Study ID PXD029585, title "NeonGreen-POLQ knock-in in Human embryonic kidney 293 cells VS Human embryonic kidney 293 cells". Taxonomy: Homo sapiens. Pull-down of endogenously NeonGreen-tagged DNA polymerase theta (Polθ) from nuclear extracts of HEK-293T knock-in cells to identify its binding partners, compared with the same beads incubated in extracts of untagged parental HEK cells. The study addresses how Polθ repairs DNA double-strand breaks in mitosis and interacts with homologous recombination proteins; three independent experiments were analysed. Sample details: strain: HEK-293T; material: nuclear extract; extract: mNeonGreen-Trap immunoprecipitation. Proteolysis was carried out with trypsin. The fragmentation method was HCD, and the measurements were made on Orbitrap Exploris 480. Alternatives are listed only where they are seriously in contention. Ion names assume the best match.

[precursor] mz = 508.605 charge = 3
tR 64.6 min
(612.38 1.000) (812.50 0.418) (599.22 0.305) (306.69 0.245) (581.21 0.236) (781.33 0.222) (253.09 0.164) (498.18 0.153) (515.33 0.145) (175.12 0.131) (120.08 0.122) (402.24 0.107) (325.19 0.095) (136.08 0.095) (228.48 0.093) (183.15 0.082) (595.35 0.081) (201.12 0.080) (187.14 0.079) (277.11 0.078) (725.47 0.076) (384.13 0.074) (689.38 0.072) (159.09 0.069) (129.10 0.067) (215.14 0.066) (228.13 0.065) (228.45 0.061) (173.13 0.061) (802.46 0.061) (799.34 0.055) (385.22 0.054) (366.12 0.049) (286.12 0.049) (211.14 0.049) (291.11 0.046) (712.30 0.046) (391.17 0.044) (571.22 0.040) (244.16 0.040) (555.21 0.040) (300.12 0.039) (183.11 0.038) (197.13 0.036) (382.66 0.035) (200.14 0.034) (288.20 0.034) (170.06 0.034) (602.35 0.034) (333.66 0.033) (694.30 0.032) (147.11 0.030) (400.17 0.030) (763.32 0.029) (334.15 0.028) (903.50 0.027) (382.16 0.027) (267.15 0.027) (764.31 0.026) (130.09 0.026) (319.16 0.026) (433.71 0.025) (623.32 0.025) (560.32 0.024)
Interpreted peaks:
175.12	y1
288.20	y2
402.24	y3
515.33	y4
612.38	y5
306.69	y5++
725.47	y6
812.50	y7
253.09	b2
384.13	b3
498.18	b4
599.22	b5
300.12	b5++
712.30	b6
799.34	b7
400.17	b7++
385.22	y3-NH3
595.35	y5-NH3
366.12	b3-H2O
581.21	b5-H2O
291.11	b5-H2O++
694.30	b6-H2O
781.33	b7-H2O
391.17	b7-H2O++
571.22	a5
173.13	internal LS-CO
183.11	internal LS-H2O
183.15	internal LP-CO
187.14	internal TL-CO
197.13	internal TL-H2O
200.14	internal LN-CO
201.12	internal LS
211.14	internal LP
215.14	internal TL
228.13	internal LN
325.19	internal PLN
Assignment: HDMNTLSLPLNIR
Certainty: very high, 99%
Runners-up: none close
Mods: none; Elemental formula: C65H110N20O20S; Cleavages seen: 11 of 12; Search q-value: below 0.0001; Taxon: Homo sapiens; Residues whose order the peaks leave open: H1-D2